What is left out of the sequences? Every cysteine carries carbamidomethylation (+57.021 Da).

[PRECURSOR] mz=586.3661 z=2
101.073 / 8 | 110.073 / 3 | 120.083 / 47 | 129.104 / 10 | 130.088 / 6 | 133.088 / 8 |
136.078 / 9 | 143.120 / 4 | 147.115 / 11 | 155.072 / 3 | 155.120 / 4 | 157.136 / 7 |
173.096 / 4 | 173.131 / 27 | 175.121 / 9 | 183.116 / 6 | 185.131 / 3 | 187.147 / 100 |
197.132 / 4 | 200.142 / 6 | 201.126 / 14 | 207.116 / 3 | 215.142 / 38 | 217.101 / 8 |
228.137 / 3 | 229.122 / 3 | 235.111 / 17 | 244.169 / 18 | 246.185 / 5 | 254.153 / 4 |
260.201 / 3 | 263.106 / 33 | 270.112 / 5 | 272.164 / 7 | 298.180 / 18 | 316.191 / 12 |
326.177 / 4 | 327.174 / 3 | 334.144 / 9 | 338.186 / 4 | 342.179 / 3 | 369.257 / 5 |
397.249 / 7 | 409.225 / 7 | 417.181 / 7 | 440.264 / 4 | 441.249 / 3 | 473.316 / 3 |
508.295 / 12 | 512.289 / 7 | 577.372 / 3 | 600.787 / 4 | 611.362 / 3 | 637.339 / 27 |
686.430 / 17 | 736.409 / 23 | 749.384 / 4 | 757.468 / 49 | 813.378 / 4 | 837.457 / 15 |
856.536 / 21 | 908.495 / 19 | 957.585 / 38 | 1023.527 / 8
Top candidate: TLTVAVNNLVK, probability 99%
Modified residues: none
Chemical formula: C52H94N14O16
Error: +17.4 ppm
Explained intensity: 52%
Specificity: one end was not made by the enzyme
Order not fixed by the main ion series: T1-L2, V6-N7, N8-L9
Interpreted peaks:
101.073 / 8 ? | 110.073 / 3 ? | 120.083 / 47 ? | 129.104 / 10 y1-H2O+ | 130.088 / 6 y1-NH3+ | 133.088 / 8 ? |
136.078 / 9 ? | 143.120 / 4 ? | 147.115 / 11 y1+ | 155.072 / 3 ? | 155.120 / 4 ? | 157.136 / 7 ? |
173.096 / 4 ? | 173.131 / 27 internal-TV-CO | 175.121 / 9 ? | 183.116 / 6 internal-TV-H2O | 185.131 / 3 ? | 187.147 / 100 a2+ |
197.132 / 4 b2-H2O+ | 200.142 / 6 internal-NL-CO | 201.126 / 14 internal-TV | 207.116 / 3 ? | 215.142 / 38 b2+ | 217.101 / 8 ? |
228.137 / 3 internal-NL | 229.122 / 3 ? | 235.111 / 17 ? | 244.169 / 18 ? | 246.185 / 5 y2+ | 254.153 / 4 internal-TVA-H2O |
260.201 / 3 ? | 263.106 / 33 ? | 270.112 / 5 ? | 272.164 / 7 internal-TVA | 298.180 / 18 b3-H2O+ | 316.191 / 12 b3+ |
326.177 / 4 ? | 327.174 / 3 ? | 334.144 / 9 ? | 338.186 / 4 ? | 342.179 / 3 ? | 369.257 / 5 ? |
397.249 / 7 b4-H2O+ | 409.225 / 7 ? | 417.181 / 7 ? | 440.264 / 4 ? | 441.249 / 3 internal-VNNL | 473.316 / 3 y4+ |
508.295 / 12 ? | 512.289 / 7 ? | 577.372 / 3 ? | 600.787 / 4 ? | 611.362 / 3 ? | 637.339 / 27 ? |
686.430 / 17 y6+ | 736.409 / 23 ? | 749.384 / 4 ? | 757.468 / 49 y7+ | 813.378 / 4 ? | 837.457 / 15 ? |
856.536 / 21 y8+ | 908.495 / 19 ? | 957.585 / 38 y9+ | 1023.527 / 8 ?

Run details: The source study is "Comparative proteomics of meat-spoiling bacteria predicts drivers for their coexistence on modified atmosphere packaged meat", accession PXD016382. Sample details: material: bacterial cells; medium: meat simulation medium; time: exponential growth phase. Enzymatic digestion was performed using trypsin. Acquired on Q Exactive HF-X with HCD.